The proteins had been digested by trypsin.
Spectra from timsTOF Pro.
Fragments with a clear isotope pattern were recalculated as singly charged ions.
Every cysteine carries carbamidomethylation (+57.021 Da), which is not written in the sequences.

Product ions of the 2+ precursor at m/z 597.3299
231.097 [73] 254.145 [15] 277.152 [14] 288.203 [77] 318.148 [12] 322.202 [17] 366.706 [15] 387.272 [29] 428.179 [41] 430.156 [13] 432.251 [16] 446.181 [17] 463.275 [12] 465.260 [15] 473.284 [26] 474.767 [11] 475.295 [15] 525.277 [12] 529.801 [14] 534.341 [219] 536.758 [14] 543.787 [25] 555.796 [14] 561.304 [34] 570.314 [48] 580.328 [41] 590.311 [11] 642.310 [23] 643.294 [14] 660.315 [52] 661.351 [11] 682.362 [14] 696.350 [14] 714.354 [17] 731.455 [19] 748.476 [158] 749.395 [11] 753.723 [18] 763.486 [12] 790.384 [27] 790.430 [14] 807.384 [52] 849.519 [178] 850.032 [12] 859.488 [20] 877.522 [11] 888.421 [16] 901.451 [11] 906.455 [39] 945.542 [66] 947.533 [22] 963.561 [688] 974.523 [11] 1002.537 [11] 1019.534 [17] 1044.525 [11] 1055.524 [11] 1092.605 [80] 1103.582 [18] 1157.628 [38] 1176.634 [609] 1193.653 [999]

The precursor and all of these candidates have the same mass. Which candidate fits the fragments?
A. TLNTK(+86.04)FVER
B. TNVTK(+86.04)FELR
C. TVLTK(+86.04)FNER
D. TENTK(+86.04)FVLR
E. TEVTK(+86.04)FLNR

Answer: D
b and y ions matched in the spectrum: 2 for A, 4 for B, 2 for C, 13 for D and 4 for E.

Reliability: very likely
What each peak is: 288.203 y2 +LR; 387.272 y3 +V; 534.341 y4 +F; 748.476 y5 +K(+86.04); 849.519 y6 +T; 963.561 y7 +N; 1092.605 y8 +E; 231.097 b2 +TE; 446.181 b4 +NT; 660.315 b5 +K(+86.04); 807.384 b6 +F; 906.455 b7 +V; 1019.534 b8 +L; 731.455 y5-NH3; 945.542 y7-H2O; 473.284 y7-H2O 2+; 428.179 b4-H2O; 642.310 b5-H2O; 643.294 b5-NH3; 1193.653 parent